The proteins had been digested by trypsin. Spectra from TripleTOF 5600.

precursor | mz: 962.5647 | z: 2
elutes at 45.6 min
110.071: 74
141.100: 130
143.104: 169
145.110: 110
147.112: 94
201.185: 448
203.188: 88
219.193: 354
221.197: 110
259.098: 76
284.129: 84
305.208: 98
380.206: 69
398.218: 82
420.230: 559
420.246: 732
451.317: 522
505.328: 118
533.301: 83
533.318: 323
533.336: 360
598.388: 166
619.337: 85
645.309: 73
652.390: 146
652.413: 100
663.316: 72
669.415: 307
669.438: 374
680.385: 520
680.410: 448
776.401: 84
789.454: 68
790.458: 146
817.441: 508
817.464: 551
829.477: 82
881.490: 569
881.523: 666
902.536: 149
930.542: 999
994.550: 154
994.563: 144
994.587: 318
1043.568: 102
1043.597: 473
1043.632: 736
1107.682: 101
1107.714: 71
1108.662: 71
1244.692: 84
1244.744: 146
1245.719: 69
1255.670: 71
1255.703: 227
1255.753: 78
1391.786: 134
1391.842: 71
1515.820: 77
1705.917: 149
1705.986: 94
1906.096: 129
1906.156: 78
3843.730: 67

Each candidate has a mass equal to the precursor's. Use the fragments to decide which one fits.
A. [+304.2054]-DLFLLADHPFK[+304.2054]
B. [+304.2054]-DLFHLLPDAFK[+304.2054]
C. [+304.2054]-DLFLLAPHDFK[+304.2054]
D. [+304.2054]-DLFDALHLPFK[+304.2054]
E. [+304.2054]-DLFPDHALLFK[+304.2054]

Choose B, [+304.2054]-DLFHLLPDAFK[+304.2054]. Matching b and y ions: 7 for A, 15 for B, 7 for C, 7 for D and 7 for E.

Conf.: 99%
Peak labels: imm(H) (110.071), internal LFH (398.218), b1 (420.246), y1 (451.317), a2 (505.328), b2 (533.318), y2 (598.388), b8-H2O++ (619.337), a3 (652.390), y3 (669.415), b3 (680.385), a4 (789.454), b4 (817.441), y5 (881.490), a5 (902.536), b5 (930.542), y6 (994.587), b6 (1043.632), y7 (1107.682), y8 (1244.744), b8 (1255.703), y9 (1391.786)